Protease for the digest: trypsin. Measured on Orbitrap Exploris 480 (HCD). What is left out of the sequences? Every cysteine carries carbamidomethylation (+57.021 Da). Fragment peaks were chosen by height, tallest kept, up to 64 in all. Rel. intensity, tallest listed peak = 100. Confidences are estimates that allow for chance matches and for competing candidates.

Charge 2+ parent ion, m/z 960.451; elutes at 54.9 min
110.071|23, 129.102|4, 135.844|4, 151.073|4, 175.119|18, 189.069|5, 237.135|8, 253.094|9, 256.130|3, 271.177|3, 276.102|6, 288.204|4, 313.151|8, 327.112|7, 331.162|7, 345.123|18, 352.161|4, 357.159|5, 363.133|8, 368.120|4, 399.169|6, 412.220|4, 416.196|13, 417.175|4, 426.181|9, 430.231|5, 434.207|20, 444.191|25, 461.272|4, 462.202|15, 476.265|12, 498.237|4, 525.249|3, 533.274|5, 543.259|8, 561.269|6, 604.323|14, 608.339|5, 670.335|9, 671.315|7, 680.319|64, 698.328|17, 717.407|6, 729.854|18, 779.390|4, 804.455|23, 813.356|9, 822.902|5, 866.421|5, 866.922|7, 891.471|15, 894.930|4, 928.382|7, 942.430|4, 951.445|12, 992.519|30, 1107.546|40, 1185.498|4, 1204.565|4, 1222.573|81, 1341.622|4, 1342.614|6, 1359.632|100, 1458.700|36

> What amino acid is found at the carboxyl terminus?
Arginine (R).

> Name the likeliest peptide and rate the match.
1. MGSSVVHDDTSSIQGMIR [0.99]

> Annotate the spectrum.
y1+: 175.12
y2+: 288.20
y4+: 476.27
y5+: 604.32
y6+: 717.41
y8+: 891.47
y9+: 992.52
y10+: 1107.55
y11+: 1222.57
y12+: 1359.63
y12++: 680.32
y13+: 1458.70
y13++: 729.85
y14++: 779.39
y15++: 822.90
y16++: 866.42
y17++: 894.93
b2+: 189.07
b3+: 276.10
b4+: 363.13
b5+: 462.20
b6+: 561.27
b7+: 698.33
b8+: 813.36
b9+: 928.38
y2-NH3+: 271.18
y11-H2O+: 1204.57
y12-H2O+: 1341.62
y12-NH3+: 1342.61
y12-H2O++: 671.32
b4-H2O+: 345.12
b5-H2O+: 444.19
b6-H2O+: 543.26
a5+: 434.21
a6+: 533.27
a7+: 670.34
p-H2O++: 951.45
internal VH: 237.14
internal HD: 253.09
internal GSSV: 331.16
internal VHD: 352.16
internal HDD: 368.12
immonium H: 110.07
y16++ isotope: 866.92